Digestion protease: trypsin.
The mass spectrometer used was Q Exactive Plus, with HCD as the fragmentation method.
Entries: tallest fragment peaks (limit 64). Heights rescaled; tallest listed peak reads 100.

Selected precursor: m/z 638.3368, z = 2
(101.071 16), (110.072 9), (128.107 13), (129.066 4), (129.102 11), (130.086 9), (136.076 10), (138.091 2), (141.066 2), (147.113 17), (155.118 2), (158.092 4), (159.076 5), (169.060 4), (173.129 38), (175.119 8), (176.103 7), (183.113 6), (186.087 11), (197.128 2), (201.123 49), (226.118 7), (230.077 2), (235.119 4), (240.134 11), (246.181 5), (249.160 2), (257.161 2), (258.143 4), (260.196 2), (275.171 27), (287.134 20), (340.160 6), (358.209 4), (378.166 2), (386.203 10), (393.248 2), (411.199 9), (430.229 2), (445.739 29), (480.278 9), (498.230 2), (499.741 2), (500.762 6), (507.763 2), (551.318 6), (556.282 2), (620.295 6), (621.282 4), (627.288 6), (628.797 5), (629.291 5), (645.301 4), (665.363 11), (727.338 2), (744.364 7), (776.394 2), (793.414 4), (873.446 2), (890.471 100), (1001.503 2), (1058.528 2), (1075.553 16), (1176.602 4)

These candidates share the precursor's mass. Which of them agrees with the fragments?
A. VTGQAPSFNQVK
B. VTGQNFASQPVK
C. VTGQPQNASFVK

Candidate C. Count the b and y ions that match: 9 for A, 9 for B and 14 for C.

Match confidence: very high
Ions assigned: immonium Q at 101.071 | y1-H2O at 129.102 | y1-NH3 at 130.086 | internal TG-H2O at 141.066 | y1 at 147.113 | internal GQ-CO at 158.092 | internal TG at 159.076 | a2 at 173.129 | b2-H2O at 183.113 | internal GQ at 186.087 | b2 at 201.123 | internal QP at 226.118 | b3-H2O at 240.134 | y2 at 246.181 | b3 at 258.143 | internal TGQ at 287.134 | internal PQN at 340.160 | a4 at 358.209 | b4 at 386.203 | y3 at 393.248 | internal GQPQ at 411.199 | y8 2+ at 445.739 | y4 at 480.278 | internal PQNAS at 498.230 | y9-H2O 2+ at 500.762 | y5 at 551.318 | internal PQNASF at 645.301 | y6 at 665.363 | y7-NH3 at 776.394 | y7 at 793.414 | y8-NH3 at 873.446 | y8 at 890.471 | y9-NH3 at 1001.503 | y10-NH3 at 1058.528 | y10 at 1075.553 | y11 at 1176.602